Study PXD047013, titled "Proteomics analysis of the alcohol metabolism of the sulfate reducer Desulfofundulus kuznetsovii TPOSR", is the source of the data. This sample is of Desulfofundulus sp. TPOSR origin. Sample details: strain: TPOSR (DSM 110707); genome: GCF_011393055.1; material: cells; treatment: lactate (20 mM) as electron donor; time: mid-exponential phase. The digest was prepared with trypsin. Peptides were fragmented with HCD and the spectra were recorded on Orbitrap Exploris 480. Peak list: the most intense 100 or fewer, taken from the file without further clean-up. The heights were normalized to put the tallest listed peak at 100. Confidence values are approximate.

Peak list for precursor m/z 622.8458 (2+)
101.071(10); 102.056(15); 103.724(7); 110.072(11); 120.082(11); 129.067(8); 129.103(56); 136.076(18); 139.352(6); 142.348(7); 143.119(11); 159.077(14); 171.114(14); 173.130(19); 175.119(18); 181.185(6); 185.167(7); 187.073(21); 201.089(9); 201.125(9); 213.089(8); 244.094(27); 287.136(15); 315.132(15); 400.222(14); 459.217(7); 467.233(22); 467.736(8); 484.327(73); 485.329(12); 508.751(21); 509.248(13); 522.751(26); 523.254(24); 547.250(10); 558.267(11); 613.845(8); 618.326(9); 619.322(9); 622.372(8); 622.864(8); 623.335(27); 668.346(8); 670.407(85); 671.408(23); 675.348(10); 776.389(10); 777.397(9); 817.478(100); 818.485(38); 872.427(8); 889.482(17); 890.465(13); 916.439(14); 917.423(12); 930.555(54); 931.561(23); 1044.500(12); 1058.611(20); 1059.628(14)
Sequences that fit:
  GEGALFWPVLR	very high, 99%
Formula: C60H89N15O14; Theoretical neutral mass: 1243.6713 Da; Mass error: +4.6 ppm; Matched intensity: 53%; Backbone bonds with an ion: 7 of 10; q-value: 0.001; Neutral mass: 1243.677 Da; Termini: one end was not made by the enzyme; Stretches of unproven order: G1-E2, P8-L10
Labelled peaks: 175.119: y1 | 484.327: y4 | 670.407: y5 | 817.478: y6 | 930.555: y7 | 1058.611: y9 | 187.073: b2 | 244.094: b3 | 315.132: b4 | 159.077: a2 | 287.136: a4 | 613.845: precursor-H2O++ | 101.071: int GA-CO | 129.067: int GA | 102.056: imm. E | 120.082: imm. F | 485.329: y4 13C | 671.408: y5 13C | 818.485: y6 13C | 931.561: y7 13C